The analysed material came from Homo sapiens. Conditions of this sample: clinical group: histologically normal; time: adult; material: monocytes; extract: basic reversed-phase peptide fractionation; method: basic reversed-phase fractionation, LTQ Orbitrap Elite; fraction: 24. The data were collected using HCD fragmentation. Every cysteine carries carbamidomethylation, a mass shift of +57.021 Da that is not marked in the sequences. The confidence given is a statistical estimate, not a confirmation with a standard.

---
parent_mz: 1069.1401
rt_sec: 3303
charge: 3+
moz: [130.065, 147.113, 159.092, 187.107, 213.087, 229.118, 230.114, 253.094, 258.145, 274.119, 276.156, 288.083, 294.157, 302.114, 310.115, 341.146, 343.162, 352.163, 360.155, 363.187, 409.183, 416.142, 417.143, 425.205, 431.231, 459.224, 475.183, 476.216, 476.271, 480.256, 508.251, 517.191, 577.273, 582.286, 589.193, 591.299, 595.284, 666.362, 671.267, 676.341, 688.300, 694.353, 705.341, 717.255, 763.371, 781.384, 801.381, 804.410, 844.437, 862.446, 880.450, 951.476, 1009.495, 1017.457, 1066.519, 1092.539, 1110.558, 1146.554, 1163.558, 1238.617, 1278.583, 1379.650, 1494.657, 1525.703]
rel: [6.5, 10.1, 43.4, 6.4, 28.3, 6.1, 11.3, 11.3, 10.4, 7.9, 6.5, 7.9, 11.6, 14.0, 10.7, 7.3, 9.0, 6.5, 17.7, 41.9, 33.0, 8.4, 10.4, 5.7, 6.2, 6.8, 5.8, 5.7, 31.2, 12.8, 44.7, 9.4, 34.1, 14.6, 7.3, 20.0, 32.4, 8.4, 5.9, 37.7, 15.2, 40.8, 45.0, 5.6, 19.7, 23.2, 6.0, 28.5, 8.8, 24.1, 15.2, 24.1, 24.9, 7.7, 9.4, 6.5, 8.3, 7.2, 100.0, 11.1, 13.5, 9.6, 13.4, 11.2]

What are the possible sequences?
  VGHDVSVSVETQGDDWDTDPDFVNDISEK - 99%

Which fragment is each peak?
{"147.11": "y1 +K", "276.16": "y2 +E", "363.19": "y3 +S", "476.27": "y4 +I", "591.30": "y5 +D", "705.34": "y6 +N", "804.41": "y7 +V", "951.48": "y8 +F", "1163.56": "y10 +PD", "582.29": "y10++", "1278.58": "y11 +D", "1494.66": "y13 +DT", "294.16": "b3 +VGH", "409.18": "b4 +D", "508.25": "b5 +V", "595.28": "b6 +S", "694.35": "b7 +V", "781.38": "b8 +S", "880.45": "b9 +V", "1009.50": "b10 +E", "258.15": "y2-H2O", "577.27": "b6-H2O", "676.34": "b7-H2O", "763.37": "b8-H2O", "862.45": "b9-H2O", "1092.54": "b11-H2O", "480.26": "a5", "666.36": "a7", "187.11": "int VS", "213.09": "int DP", "229.12": "int VE", "230.11": "int TQ", "253.09": "int HD", "274.12": "int DW-CO", "288.08": "int GDD", "302.11": "int DW", "310.12": "int GHD", "343.16": "int NDI", "352.16": "int HDV", "360.16": "int PDF", "416.14": "int QGDD", "417.14": "int DDW", "459.22": "int PDFV", "475.18": "int DPDF", "476.22": "int DFVN", "159.09": "immonium W"}

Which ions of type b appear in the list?
b3, b4, b5, b6, b7, b8, b9 and b10.

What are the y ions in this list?
y1, y2, y3, y4, y5, y6, y7, y8, y10, y11 and y13.

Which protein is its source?
Hematopoietic lineage cell-specific protein (HCLS1, P14317), residues 6 to 34.